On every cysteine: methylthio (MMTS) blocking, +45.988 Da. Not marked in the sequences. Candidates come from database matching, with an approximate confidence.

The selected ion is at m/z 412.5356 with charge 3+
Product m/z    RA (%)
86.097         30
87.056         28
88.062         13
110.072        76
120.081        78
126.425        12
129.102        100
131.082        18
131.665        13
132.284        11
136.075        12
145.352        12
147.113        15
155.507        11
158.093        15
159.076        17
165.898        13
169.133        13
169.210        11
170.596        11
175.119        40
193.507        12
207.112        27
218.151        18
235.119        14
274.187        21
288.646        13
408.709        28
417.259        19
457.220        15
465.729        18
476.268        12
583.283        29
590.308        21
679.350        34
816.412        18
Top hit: ASFNHFDKNR [0.99]
Modified residues: none; Theoretical neutral mass: 1234.5843 Da; Error: +0.5 ppm; Bonds covered: 6 of 9; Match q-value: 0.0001; Protein match: Alpha-actinin, sarcomeric (LOC103514051, A0A3Q0J343); Position in protein: 460-469; Species: Diaphorina citri; Order taken from the database: A1-S2, F6-D7, K8-N9
Identified fragments: 87.06 [imm N] | 88.06 [y(1)^2] | 110.07 [imm H] | 120.08 [imm F] | 131.08 [a(2)] | 158.09 [y(1)-17] | 159.08 [b(2)] | 175.12 [y(1)] | 408.71 [y(6)^2] | 417.26 [y(3)] | 457.22 [y(7)-17^2] | 465.73 [y(7)^2] | 679.35 [y(5)] | 816.41 [y(6)]

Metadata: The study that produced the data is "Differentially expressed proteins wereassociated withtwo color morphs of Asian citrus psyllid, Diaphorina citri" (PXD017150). Species of origin: Diaphorina citri. The sample was digested using trypsin. Acquisition was done on Q Exactive.